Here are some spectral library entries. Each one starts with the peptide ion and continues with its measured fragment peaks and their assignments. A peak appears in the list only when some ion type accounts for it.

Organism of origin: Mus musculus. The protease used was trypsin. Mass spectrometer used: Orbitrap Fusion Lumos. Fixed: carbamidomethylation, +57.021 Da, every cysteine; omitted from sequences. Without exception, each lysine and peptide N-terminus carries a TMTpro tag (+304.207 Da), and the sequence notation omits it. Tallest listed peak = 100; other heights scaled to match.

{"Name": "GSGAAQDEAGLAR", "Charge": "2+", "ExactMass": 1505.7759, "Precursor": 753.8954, "mz": [112.087, 158.092, 175.118, 200.102, 216.097, 229.129, 242.149, 244.092, 245.076, 246.155, 258.108, 287.134, 305.214, 315.129, 342.213, 355.124, 359.239, 362.235, 373.134, 399.234, 416.260, 444.172, 449.267, 470.271, 487.298, 506.288, 549.330, 577.325, 598.329, 616.340, 648.362, 714.340, 731.366, 776.420, 859.424, 891.446, 930.461, 1001.498, 1020.488, 1058.518, 1091.525, 1145.549, 1148.546, 1506.779], "ab": [4, 10, 43, 6, 4, 13, 6, 6, 4, 7, 6, 3, 4, 4, 3, 3, 5, 8, 7, 4, 10, 3, 5, 4, 45, 8, 6, 25, 9, 100, 25, 5, 8, 10, 3, 15, 8, 5, 6, 9, 3, 9, 8, 40], "ann": ["Imm-R-NH3", "y1-NH3", "y1", "internal AQ", "internal SGA", "y2-NH3", "internal AGL", "internal QD", "internal DE", "y2", "internal EAG", "internal SGAA", "tag ion", "internal AQD", "y3-NH3", "internal QDE-H2O", "y3", "b1", "internal QDE", "y4-NH3", "y4", "internal AQDE", "b2", "y5-NH3", "y5", "b3", "a4", "b4", "y6-H2O", "y6", "b5", "y7-NH3", "y7", "b6", "y8", "b7", "y9", "y10", "b8", "y11", "b9", "y12", "b10", "precursor"]}
Conf.: 0.99

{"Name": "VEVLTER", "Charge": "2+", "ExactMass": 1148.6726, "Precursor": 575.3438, "mz": [158.092, 175.118, 287.134, 304.161, 305.214, 376.287, 388.182, 404.280, 518.292, 533.324, 617.360, 632.393, 745.476], "ab": [14, 100, 11, 11, 54, 10, 16, 36, 11, 52, 45, 64, 30], "ann": ["y1-NH3", "y1", "y2-NH3", "y2", "tag ion", "a1", "y3-NH3", "b1", "y4", "b2", "y5", "b3", "b4"]}
Conf.: 0.99

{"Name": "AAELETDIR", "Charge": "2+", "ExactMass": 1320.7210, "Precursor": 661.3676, "mz": [112.087, 158.092, 175.118, 271.176, 288.202, 305.214, 314.168, 348.256, 376.251, 447.288, 504.277, 576.330, 689.414, 746.403, 818.456, 1034.531], "ab": [3, 10, 46, 9, 100, 25, 3, 5, 13, 5, 6, 18, 7, 7, 4, 10], "ann": ["Imm-R-NH3", "y1-NH3", "y1", "y2-NH3", "y2", "tag ion", "internal AEL", "a1", "b1", "b2", "y4", "b3", "b4", "y6", "b5", "b7"]}
Conf.: 0.99

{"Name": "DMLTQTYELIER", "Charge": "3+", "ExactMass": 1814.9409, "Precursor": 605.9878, "mz": [136.075, 175.119, 212.103, 230.113, 237.123, 243.133, 265.118, 287.134, 293.113, 304.161, 305.214, 394.160, 417.245, 420.241, 523.286, 530.329, 551.281, 636.370, 641.359, 659.371, 664.364, 747.402, 765.412, 822.433, 893.469, 923.480, 976.507, 1033.527, 1034.512, 1051.537, 1134.573, 1152.584], "ab": [28, 28, 8, 7, 9, 6, 8, 7, 10, 8, 16, 6, 15, 66, 12, 39, 100, 12, 8, 37, 60, 32, 18, 46, 6, 48, 6, 6, 15, 16, 6, 9], "ann": ["Imm-Y", "y1", "internal TQ-H2O", "internal TQ", "internal TY-CO", "internal EL", "internal TY", "y2-NH3", "internal YE", "y2", "tag ion", "internal TYE", "y3", "b1", "a2", "y4", "b2", "a3", "y5-H2O", "y5", "b3", "b4-H2O", "b4", "y6", "b5", "y7", "b6-H2O", "y8-H2O", "y8-NH3", "y8", "y9-H2O", "y9"]}
Conf.: 0.99